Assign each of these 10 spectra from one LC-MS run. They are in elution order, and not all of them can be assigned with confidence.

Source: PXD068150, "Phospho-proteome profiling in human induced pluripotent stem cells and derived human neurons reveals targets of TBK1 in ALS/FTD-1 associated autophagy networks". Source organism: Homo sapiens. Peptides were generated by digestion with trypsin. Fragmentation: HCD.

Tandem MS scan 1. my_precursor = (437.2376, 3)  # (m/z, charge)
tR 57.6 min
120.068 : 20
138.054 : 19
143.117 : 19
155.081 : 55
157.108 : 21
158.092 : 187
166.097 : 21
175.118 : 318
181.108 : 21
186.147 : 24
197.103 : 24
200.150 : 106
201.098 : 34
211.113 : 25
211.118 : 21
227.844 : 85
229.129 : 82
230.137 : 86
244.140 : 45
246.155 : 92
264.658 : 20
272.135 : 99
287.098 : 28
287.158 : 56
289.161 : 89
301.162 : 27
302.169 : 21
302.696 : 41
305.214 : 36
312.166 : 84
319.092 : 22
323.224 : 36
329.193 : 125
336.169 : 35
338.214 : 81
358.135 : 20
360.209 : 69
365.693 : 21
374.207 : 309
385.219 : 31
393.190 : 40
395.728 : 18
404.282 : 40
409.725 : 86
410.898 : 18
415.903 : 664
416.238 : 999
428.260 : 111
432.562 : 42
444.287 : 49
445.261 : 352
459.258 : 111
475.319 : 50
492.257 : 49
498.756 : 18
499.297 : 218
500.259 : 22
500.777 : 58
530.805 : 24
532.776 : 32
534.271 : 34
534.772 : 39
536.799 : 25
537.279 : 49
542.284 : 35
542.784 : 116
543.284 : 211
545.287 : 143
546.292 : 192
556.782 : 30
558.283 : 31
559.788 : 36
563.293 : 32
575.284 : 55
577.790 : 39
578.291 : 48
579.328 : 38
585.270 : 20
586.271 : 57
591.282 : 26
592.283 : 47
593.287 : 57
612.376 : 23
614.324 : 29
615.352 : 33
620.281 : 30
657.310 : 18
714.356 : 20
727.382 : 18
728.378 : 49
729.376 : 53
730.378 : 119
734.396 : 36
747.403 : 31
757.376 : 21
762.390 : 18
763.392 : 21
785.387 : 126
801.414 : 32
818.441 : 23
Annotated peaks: y(1)-H2O 157.108; y(1)-NH3 158.092; y(1) 175.118; y(2)-NH3 229.129; y(2) 246.155; internal GND 287.098; cleaved tag 305.214; y(3)-CH4SO 329.193; internal GNDA 358.135; b(4)-NH3^2+ 365.693; b(4)^2+ 374.207; y(3) 393.190; b(5)^2+ 409.725; parent-CH4SO^3+ 415.903; parent-CH4SO^3+ isotope 416.238; y(4)-CH4SO 428.260; b(6)^2+ 459.258; y(4) 492.257; y(5)-CH4SO 499.297; b(7)^2+ 532.776; y(5) 563.293; y(6)-CH4SO 614.324; b(3)-NH3 615.352; b(4)-NH3 730.378; b(4) 747.403; y(8)-CH4SO 785.387; b(5)-NH3 801.414; b(5) 818.441
Hits:
#1 (+304.21)-RGNDAVM(+15.99)AR: 0.99
Cleavages seen: 5 of 8; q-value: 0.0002; From protein: Cytoplasmic aconitate hydratase (ACO1, P21399); Organism: Homo sapiens; Neutral mass: 1308.691 Da

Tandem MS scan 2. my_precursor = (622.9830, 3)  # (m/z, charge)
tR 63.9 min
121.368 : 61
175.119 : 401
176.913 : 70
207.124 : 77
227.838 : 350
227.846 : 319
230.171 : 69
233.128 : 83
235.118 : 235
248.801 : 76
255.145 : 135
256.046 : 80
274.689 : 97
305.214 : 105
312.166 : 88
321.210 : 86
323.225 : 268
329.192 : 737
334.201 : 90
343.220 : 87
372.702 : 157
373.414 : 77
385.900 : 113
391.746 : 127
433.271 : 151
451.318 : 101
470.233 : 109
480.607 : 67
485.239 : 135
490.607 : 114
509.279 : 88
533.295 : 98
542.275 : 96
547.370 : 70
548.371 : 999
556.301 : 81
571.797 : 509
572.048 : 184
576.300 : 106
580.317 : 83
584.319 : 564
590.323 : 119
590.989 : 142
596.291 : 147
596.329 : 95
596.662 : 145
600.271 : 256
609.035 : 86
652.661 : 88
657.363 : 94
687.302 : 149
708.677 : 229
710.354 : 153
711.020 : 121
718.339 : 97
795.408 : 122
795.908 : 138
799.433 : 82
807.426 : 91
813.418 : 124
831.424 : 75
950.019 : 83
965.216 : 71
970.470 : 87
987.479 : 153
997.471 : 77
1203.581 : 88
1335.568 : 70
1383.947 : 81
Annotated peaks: y(2)^2+ 274.689; cleaved tag 305.214; y(3)^2+ 343.220; b(4)^2+ 372.702; y(4)^2+ 391.746; b(1) 433.271; y(1) 451.318; y(2) 548.371; parent-H3PO4^3+ 590.323; b(3) 657.363; b(5)-H2O 813.418; b(5) 831.424; b(7)-H3PO4 987.479
Hits:
#1 (+304.21)-QSHSSSS(+79.97)PHPK(+304.21): 0.80
#2 (+304.21)-QSHSSS(+79.97)SPHPK(+304.21): 0.10
The peaks do not settle the modification site.
From protein: Serine/arginine repetitive matrix protein 2 (SRRM2, Q9UQ35); Organism: Homo sapiens; Neutral mass: 1865.927 Da

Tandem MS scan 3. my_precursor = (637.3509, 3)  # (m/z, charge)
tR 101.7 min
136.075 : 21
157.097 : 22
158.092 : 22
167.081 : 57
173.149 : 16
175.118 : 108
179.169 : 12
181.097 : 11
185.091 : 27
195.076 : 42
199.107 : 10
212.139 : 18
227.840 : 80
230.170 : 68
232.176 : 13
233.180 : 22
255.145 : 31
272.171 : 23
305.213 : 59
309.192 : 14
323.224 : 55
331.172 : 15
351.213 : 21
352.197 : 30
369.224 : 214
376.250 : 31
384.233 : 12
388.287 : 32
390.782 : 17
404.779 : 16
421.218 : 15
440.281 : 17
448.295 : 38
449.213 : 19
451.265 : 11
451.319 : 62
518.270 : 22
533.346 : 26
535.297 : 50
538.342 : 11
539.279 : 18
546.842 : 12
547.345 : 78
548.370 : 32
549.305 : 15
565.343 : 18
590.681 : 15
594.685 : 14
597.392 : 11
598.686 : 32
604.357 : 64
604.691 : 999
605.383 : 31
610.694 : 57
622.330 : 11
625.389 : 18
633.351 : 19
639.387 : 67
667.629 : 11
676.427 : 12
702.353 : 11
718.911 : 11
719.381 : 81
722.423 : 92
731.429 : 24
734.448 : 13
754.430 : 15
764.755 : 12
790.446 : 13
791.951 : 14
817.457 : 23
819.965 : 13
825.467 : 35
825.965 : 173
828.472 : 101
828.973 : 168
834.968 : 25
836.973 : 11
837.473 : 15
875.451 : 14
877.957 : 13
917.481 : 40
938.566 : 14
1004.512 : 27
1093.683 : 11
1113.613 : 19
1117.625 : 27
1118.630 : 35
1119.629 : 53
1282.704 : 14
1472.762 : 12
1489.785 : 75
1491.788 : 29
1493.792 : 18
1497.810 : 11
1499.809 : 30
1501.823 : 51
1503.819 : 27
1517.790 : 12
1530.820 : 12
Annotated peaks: internal SP-CO 157.097; y(1)-NH3 158.092; internal SP-H2O 167.081; y(1) 175.118; internal PT-H2O 181.097; internal SP 185.091; internal PT 199.107; y(2)-NH3 255.145; y(2) 272.171; cleaved tag 305.213; y(3)-H2O 351.213; y(3)-NH3 352.197; y(3) 369.224; b(1) 376.250; b(2)^2+ 404.779; b(3)^2+ 448.295; y(5)-H3PO4 535.297; b(5)-H2O^2+ 538.342; b(5)^2+ 547.345; parent-H3PO4^3+ 604.691; y(6)-H3PO4 622.330; b(7)^2+ 639.387; y(11)-H3PO4^2+ 718.911; y(7)-H3PO4 719.381; b(9)-H3PO4^2+ 722.423; y(9)-H3PO4 917.481; y(10)-H3PO4 1004.512; b(5) 1093.683
Hits:
#1 (+304.21)-AK(+304.21)SPTPSPS(+79.97)PPR: 0.98
Cleavages seen: 8 of 11; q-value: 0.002; From protein: Serine/arginine repetitive matrix protein 1 (SRRM1, Q8IYB3); Organism: Homo sapiens; Neutral mass: 1909.031 Da

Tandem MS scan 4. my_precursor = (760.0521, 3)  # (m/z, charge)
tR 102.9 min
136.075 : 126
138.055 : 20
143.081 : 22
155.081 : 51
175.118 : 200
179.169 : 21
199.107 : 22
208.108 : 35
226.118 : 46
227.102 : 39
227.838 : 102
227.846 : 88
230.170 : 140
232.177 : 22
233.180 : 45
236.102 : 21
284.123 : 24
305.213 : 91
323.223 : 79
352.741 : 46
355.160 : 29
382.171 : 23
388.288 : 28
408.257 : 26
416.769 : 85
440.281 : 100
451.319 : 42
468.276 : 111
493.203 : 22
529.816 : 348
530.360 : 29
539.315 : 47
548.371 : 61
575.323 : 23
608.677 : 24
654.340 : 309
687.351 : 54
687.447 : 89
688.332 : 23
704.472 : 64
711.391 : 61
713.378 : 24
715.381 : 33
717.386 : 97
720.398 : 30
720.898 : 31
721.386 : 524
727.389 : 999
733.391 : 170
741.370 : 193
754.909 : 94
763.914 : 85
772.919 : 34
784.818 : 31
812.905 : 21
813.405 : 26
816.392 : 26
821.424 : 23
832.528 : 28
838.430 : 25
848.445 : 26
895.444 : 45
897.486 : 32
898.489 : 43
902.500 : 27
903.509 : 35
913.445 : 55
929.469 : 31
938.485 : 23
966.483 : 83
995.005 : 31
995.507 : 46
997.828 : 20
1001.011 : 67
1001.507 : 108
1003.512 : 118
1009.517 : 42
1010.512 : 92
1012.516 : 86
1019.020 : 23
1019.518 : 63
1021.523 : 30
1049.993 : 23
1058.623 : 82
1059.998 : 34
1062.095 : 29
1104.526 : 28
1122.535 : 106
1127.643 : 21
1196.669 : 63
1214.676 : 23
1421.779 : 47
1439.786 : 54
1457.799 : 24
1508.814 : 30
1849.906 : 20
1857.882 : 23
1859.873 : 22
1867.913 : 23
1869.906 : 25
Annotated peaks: imm. Y 136.075; internal PG 155.081; y(1) 175.118; internal PE-CO 199.107; internal QP 226.118; internal PE 227.102; cleaved tag 305.213; y(3)^2+ 352.741; internal PEQ 355.160; y(4)-NH3^2+ 408.257; y(4)^2+ 416.769; a(1) 440.281; b(1) 468.276; y(6)^2+ 529.816; internal PK(+304.21) 530.360; b(2) 539.315; b(3) 654.340; y(3)-NH3 687.447; y(3) 704.472; a(4) 713.378; y(11)-H3PO4^2+ 720.398; y(11)-H3PO4^2+ isotope 720.898; parent-H3PO4^3+ 727.389; b(4) 741.370; y(12)-H3PO4^2+ 763.914; y(12)^2+ 812.905; y(12)^2+ isotope 813.405; y(13)-H3PO4^2+ 821.424; y(4) 832.528; b(5) 838.430; b(6) 895.444; a(7) 938.485; b(7) 966.483; y(6) 1058.623; b(9)-H3PO4 1122.535; y(7)-H3PO4 1127.643; y(8)-H3PO4 1214.676; y(11)-H3PO4 1439.786
Hits:
#1 (+304.21)-YADSPGASS(+79.97)PEQPK(+304.21)R: 0.95
Cleavages seen: 11 of 14; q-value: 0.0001; From protein: ETS-related transcription factor Elf-1 (ELF1, P32519); Organism: Homo sapiens; Neutral mass: 2277.134 Da

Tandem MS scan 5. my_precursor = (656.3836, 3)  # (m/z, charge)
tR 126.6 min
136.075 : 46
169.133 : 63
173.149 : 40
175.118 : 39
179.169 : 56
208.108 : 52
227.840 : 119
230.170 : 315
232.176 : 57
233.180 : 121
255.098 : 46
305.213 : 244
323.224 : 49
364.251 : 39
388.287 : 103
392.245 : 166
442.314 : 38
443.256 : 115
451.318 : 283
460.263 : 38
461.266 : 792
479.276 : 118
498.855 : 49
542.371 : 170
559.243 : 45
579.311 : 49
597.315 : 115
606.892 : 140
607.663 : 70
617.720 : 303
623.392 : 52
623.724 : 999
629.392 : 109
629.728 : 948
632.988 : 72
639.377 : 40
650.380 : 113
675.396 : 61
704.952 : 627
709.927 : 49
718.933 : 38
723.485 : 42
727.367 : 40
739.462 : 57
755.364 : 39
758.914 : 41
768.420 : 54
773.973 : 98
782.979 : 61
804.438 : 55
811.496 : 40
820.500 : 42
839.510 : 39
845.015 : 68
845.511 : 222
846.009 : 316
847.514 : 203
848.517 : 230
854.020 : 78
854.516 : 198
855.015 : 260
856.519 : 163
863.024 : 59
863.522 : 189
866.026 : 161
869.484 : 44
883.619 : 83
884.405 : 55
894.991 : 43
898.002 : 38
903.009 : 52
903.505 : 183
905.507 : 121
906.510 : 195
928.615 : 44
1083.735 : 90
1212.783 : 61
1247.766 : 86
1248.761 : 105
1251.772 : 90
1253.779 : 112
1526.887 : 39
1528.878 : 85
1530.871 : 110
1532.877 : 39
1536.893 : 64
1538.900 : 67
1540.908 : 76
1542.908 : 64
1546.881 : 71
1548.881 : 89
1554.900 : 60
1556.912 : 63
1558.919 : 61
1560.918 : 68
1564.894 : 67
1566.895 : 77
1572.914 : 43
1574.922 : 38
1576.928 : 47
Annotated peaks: cleaved tag 305.213; a(1) 364.251; b(1) 392.245; y(2)^2+ 442.314; y(1) 451.318; b(2)-H3PO4 461.266; y(3)^2+ 498.855; y(4)^2+ 542.371; b(2) 559.243; y(5)^2+ 606.892; parent-H3PO4^3+ 623.724; parent-H2O^3+ 650.380; y(7)^2+ 704.952; b(8)-H3PO4^2+ 709.927; a(4) 727.367; y(8)-H3PO4^2+ 739.462; b(4) 755.364; b(8)^2+ 758.914; y(2) 883.619; b(5) 884.405; y(4) 1083.735; y(5) 1212.783
Hits:
#1 (+304.21)-SS(+79.97)PVESLK(+304.21)K(+304.21): 0.99
Cleavages seen: 7 of 8; From protein: Eukaryotic translation initiation factor 4E transporter (EIF4ENIF1, Q9NRA8); Organism: Homo sapiens; Neutral mass: 1966.129 Da

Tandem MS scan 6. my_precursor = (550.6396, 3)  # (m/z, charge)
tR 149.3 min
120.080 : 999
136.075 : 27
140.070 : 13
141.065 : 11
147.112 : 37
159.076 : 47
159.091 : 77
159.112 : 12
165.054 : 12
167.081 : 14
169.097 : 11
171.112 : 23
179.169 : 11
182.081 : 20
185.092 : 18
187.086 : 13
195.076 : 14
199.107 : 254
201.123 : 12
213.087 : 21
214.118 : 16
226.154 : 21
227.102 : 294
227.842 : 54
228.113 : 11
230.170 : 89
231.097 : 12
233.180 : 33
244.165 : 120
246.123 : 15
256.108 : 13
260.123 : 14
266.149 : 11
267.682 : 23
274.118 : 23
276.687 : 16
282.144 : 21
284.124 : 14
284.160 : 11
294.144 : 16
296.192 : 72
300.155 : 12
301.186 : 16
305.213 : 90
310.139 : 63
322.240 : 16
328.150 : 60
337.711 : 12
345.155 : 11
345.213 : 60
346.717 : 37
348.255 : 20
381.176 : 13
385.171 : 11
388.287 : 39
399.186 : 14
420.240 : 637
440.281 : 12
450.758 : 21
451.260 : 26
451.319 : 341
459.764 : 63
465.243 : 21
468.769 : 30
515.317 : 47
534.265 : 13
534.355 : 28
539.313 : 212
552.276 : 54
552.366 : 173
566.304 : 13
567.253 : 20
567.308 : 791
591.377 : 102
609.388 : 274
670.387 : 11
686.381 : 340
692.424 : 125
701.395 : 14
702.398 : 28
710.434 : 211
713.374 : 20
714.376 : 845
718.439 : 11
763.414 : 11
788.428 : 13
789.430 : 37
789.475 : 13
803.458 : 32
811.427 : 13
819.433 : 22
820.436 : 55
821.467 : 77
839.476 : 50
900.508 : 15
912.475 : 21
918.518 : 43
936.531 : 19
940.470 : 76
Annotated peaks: imm. F 120.080; internal TG-H2O 141.065; internal TG 159.076; internal PE-CO 199.107; internal ET-H2O 213.087; internal PE 227.102; internal ET 231.097; internal TGT 260.123; y(2)-H2O^2+ 267.682; y(2)^2+ 276.687; y(3)-H2O^2+ 296.192; cleaved tag 305.213; internal PET-H2O 310.139; internal PET 328.150; y(4)-H2O^2+ 346.717; internal PETG 385.171; b(1) 420.240; y(1) 451.319; y(6)-H2O^2+ 459.764; y(6)^2+ 468.769; y(2)-H2O 534.355; a(2) 539.313; y(2) 552.366; b(2) 567.308; y(3)-H2O 591.377; y(3) 609.388; a(3) 686.381; y(4)-H2O 692.424; y(4) 710.434; b(3) 714.376; b(4) 811.427; y(5)-H2O 821.467; y(5) 839.476; a(5) 912.475; y(6)-H2O 918.518; y(6) 936.531; b(5) 940.470
Hits:
#1 (+304.21)-DFFPETGTK(+304.21): 0.99
Cleavages seen: 8 of 8; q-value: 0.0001; From protein: Tyrosine--tRNA ligase, mitochondrial (YARS2, Q9Y2Z4); Organism: Homo sapiens; Neutral mass: 1648.897 Da

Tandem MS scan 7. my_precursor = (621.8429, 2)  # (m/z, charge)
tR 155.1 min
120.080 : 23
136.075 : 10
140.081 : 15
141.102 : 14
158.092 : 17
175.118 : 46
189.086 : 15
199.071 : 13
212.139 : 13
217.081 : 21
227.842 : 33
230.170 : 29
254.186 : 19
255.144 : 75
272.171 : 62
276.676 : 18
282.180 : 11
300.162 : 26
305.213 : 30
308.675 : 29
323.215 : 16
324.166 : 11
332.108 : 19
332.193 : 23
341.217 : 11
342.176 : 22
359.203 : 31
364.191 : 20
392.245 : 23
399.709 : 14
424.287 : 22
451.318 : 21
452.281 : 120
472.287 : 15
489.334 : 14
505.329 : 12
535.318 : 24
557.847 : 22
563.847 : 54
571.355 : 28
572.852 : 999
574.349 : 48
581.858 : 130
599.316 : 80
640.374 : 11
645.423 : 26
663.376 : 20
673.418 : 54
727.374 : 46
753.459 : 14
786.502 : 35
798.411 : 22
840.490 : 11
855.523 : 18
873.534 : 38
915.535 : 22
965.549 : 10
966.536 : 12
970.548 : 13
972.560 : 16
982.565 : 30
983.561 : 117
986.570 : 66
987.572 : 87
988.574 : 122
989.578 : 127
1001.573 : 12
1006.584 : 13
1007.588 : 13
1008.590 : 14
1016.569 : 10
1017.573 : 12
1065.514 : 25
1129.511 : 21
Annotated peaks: y(1)-NH3 158.092; y(1) 175.118; y(2)-NH3 255.144; y(2) 272.171; cleaved tag 305.213; y(3)-NH3 342.176; y(3) 359.203; b(1) 392.245; y(4) 472.287; b(2) 505.329; y(5) 571.355; parent-H3PO4^2+ 572.852; b(3)-H3PO4 574.349; y(6)-H3PO4 640.374; b(4)-H3PO4 673.418; y(7)-H3PO4 753.459; b(5)-H3PO4 786.502; b(6)-H3PO4 873.534
Hits:
#1 (+304.21)-SLS(+79.97)VLSPR: 0.99
Cleavages seen: 7 of 7; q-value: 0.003; From protein: Smoothelin (SMTN, P53814); Organism: Homo sapiens; Neutral mass: 1241.671 Da

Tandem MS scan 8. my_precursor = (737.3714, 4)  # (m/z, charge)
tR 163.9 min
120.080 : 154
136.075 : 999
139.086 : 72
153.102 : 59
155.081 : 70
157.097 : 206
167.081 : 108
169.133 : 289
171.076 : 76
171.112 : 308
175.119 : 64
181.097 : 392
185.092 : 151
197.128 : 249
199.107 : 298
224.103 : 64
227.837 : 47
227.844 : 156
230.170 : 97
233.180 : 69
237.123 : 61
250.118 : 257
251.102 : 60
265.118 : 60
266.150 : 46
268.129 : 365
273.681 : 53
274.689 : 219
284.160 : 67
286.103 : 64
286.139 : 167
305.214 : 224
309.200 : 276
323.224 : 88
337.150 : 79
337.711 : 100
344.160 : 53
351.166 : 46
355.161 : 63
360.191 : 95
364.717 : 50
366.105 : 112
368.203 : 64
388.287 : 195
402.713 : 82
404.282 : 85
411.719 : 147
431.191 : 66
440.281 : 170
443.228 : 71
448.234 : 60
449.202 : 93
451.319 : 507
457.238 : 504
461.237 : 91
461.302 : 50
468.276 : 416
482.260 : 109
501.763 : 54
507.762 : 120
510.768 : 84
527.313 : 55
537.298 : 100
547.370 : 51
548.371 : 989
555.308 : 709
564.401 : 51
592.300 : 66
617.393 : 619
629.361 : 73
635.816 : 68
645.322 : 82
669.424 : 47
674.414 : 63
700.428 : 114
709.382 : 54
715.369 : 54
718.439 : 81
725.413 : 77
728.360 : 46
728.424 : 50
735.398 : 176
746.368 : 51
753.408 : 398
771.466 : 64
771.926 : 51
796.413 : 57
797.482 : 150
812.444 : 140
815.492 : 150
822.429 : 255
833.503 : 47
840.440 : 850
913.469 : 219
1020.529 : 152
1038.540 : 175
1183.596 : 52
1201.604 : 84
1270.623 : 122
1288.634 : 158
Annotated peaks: imm. Y 136.075; internal SP-CO 157.097; internal SP-H2O 167.081; internal PV-CO 169.133; internal PT-CO 171.112; internal PT-H2O 181.097; internal SP 185.092; internal PV 197.128; internal PT 199.107; internal TY-CO 237.123; internal YS 251.102; internal TY 265.118; internal SPV-H2O 266.150; internal SPT-H2O 268.129; y(2)^2+ 274.689; internal SPV 284.160; internal SPT 286.139; cleaved tag 305.214; y(3)-H3PO4^2+ 309.200; internal PVY 360.191; internal PTS(+79.97) 366.105; a(1) 440.281; y(5)-H2O^2+ 448.234; internal SPTY 449.202; y(1) 451.319; y(5)^2+ 457.238; internal PVYT 461.237; b(1) 468.276; internal PTSPV 482.260; y(6)^2+ 507.762; a(2) 527.313; b(2)-H2O 537.298; y(2) 548.371; b(2) 555.308; y(3)-H3PO4 617.393; internal PTSPVY 645.322; y(3) 715.369; y(4)-H3PO4 718.439; a(4) 725.413; b(4)-H2O 735.398; b(4) 753.408; a(5) 812.444; y(5)-H3PO4 815.492; b(5)-H2O 822.429; b(5) 840.440; y(5) 913.469; b(7)-H2O 1020.529; b(7) 1038.540; b(8)-H2O 1183.596; b(8) 1201.604; b(9)-H2O 1270.623; b(9) 1288.634
Hits:
#1 (+304.21)-YSPTSPTYSPTSPVYTPTS(+79.97)PK(+304.21): 0.99
Cleavages seen: 12 of 20; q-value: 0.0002; From protein: DNA-directed RNA polymerase II subunit RPB1 (POLR2A, P24928); Organism: Homo sapiens; Neutral mass: 2945.456 Da

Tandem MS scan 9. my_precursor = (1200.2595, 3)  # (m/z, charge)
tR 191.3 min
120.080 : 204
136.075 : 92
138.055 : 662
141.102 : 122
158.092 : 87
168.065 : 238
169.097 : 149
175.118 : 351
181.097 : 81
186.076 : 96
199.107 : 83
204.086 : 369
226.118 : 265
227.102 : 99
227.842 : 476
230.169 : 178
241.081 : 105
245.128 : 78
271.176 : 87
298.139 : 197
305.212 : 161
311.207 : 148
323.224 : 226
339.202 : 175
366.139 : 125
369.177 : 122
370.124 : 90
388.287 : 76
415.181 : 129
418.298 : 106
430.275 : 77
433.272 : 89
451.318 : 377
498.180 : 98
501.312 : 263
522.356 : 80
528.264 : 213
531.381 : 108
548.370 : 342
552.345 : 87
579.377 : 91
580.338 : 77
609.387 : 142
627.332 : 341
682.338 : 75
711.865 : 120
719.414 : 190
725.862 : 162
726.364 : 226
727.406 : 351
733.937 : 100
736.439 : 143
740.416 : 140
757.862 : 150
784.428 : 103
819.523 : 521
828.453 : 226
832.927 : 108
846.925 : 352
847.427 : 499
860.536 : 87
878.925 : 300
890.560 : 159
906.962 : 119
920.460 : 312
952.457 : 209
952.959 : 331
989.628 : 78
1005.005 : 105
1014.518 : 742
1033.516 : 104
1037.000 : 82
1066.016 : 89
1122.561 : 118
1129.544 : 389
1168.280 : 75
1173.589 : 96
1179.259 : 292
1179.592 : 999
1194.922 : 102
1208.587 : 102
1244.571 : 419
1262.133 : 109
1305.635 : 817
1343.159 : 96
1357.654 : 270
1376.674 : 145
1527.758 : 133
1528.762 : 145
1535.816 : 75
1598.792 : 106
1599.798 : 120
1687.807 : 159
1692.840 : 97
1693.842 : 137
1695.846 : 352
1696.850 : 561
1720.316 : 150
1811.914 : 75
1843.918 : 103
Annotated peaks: imm. F 120.080; imm. Y 136.075; y(1)-NH3 158.092; y(1) 175.118; internal PAG 226.118; y(2)-NH3 271.176; internal PEA 298.139; cleaved tag 305.212; internal PAGL 339.202; internal PEAA 369.177; y(4) 430.275; b(1) 433.272; y(5) 501.312; a(2) 552.345; b(2) 580.338; b(3)-NH3 719.414; y(7) 727.406; b(3) 736.439; b(10)^2+ 757.862; y(8) 828.453; b(12)^2+ 878.925; b(13)^2+ 952.457; b(13)^2+ isotope 952.959; y(10) 1014.518; y(11) 1129.544; y(12) 1244.571; y(13) 1357.654; y(15) 1527.758; y(15) isotope 1528.762; y(16) 1598.792; y(16) isotope 1599.798; b(12)-CH4SO 1692.840; b(12)-CH4SO isotope 1693.842; y(17) 1695.846; y(17) isotope 1696.850
Hits:
#1 (+304.21)-QFRPPM(+15.99)GGYC(+57.02)IEFPAGLIDDGETPEAAALR: 0.99
Cleavages seen: 17 of 29; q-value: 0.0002; From protein: ADP-sugar pyrophosphatase (NUDT5, Q9UKK9); Organism: Homo sapiens; Neutral mass: 3597.757 Da

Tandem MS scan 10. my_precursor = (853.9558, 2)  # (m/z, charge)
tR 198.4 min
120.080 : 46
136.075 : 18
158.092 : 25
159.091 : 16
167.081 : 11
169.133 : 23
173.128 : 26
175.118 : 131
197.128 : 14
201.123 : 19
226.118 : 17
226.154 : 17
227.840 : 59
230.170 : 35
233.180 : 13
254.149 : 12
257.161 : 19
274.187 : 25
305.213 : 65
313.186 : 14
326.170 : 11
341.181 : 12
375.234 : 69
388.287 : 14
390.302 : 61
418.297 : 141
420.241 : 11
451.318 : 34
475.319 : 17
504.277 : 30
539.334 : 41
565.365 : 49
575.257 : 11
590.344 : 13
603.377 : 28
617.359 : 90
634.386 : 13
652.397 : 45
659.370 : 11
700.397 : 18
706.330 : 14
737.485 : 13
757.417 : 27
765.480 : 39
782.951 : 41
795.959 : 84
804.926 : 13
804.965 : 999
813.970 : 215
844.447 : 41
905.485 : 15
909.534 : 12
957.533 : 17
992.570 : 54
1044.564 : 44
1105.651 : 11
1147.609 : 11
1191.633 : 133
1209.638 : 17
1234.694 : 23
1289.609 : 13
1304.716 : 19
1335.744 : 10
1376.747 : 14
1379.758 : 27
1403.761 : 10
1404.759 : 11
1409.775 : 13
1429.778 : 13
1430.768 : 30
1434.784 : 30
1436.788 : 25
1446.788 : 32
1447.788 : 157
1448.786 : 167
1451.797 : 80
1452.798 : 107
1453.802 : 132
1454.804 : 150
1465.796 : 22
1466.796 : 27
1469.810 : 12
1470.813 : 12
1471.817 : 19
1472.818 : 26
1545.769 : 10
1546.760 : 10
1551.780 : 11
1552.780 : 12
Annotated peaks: imm. F 120.080; y(1)-NH3 158.092; internal SL-CO 173.128; y(1) 175.118; internal SL 201.123; y(2)-NH3 257.161; y(2) 274.187; cleaved tag 305.213; y(3) 375.234; a(1) 390.302; b(1) 418.297; y(4) 504.277; b(2) 565.365; y(5) 617.359; b(3)-H2O 634.386; b(3) 652.397; y(6)-H3PO4 700.397; a(4) 737.485; y(7)-H3PO4 757.417; b(4) 765.480; parent-H3PO4^2+ 804.965; y(8)-H3PO4 844.447; b(6) 909.534; y(9)-H3PO4 957.533; b(7)-H3PO4 992.570; y(10)-H3PO4 1044.564; b(8)-H3PO4 1105.651; y(11)-H3PO4 1191.633; b(9)-H3PO4 1234.694; y(11) 1289.609; b(10)-H3PO4 1335.744
Hits:
#1 (+304.21)-IFSLSGT(+79.97)LETVR: 0.98
Cleavages seen: 10 of 11; From protein: Polymerase delta-interacting protein 2 (POLDIP2, Q9Y2S7); Organism: Homo sapiens; Neutral mass: 1705.897 Da